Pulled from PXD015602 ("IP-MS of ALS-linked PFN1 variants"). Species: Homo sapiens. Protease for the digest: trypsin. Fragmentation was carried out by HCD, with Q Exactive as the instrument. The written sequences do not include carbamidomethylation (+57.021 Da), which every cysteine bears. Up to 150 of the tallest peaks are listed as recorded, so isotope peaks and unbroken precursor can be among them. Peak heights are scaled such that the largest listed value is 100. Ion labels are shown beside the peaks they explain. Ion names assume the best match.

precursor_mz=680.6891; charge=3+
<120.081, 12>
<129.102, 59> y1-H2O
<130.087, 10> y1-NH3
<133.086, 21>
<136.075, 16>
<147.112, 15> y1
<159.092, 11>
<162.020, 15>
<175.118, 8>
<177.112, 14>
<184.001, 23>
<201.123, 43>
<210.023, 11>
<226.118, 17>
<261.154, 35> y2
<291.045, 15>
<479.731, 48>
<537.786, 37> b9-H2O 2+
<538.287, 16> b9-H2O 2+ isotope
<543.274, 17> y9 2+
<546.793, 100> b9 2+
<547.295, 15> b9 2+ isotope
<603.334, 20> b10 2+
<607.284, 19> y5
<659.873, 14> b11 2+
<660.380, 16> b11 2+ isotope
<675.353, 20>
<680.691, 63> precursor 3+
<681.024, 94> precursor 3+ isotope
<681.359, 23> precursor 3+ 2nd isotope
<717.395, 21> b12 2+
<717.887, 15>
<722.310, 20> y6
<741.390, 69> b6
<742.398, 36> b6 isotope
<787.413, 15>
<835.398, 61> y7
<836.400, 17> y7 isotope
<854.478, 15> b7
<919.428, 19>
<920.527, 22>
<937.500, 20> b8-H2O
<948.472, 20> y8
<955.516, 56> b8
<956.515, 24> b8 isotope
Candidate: QRLDIDLTHLIDSCVNK - 99%
PTMs: only the fixed ones
Elemental formula: C86H146N26O29S
Share of listed intensity explained: 73%
Bond coverage: 9 of 16
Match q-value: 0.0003
Protein match: Protein diaphanous homolog 2 (DIAPH2, O60879)
Position in protein: 471-487
Species: Homo sapiens